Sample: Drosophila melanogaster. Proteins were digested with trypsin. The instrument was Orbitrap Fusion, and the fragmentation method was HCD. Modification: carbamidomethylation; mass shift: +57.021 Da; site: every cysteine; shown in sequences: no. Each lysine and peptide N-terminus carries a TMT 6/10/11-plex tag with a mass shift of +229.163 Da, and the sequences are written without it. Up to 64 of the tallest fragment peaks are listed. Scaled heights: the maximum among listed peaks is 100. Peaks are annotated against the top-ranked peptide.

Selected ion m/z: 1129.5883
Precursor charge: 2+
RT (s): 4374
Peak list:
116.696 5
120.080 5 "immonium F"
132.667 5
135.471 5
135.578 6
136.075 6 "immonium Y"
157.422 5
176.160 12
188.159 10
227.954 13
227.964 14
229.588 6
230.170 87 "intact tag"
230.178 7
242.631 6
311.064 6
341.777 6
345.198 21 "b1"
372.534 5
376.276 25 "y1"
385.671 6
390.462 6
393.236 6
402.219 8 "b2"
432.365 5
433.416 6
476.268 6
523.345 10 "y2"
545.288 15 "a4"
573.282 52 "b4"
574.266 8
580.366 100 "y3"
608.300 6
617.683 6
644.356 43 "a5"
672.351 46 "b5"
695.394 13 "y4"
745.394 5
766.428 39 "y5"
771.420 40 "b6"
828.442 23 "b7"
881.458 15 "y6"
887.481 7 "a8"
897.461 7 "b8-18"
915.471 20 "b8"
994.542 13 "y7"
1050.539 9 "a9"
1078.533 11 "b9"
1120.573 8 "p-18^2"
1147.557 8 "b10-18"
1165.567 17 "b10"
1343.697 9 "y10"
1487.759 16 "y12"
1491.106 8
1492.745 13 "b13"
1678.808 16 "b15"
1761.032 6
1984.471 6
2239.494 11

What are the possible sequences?
DGGNVVGSYSVLDADGFK (very strong)

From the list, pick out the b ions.
b1, b2, b4, b5, b6, b7, b8, b9, b10, b13 and b15.

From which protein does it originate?
Cuticular protein 31A (Cpr31A, Q8IPD5), residues 157 to 174.